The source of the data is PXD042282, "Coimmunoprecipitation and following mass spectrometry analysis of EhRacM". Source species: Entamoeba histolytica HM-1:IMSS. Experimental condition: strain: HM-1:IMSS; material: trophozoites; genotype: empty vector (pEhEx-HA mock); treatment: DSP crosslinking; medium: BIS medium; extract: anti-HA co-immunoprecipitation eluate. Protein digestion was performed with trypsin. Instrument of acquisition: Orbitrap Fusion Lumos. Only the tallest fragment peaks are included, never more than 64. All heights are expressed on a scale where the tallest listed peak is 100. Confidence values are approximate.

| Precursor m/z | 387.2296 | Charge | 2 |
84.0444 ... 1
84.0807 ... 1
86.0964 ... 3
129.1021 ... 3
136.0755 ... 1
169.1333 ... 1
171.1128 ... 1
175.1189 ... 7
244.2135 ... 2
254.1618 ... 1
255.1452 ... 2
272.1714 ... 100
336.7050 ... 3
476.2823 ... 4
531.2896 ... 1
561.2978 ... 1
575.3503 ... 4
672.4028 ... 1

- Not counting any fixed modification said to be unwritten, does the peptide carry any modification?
  No, none.

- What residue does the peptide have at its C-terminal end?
  R (arginine).

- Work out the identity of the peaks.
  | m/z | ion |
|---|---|
| 175.12 | y1 |
| 476.28 | y4 |
| 575.35 | y5 |
| 672.40 | y6 |
| 336.71 | y6^2+ |
| 171.11 | a2 |
| 86.10 | immonium L/I |

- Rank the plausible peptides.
  TPVSTLR (confident, 99%)

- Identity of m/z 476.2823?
  m/z 476.2823 is due to y4, that is, the last 4 residues (STLR), charge 1+.

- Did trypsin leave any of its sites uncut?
  None.

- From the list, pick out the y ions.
  y1, y4, y5 and y6.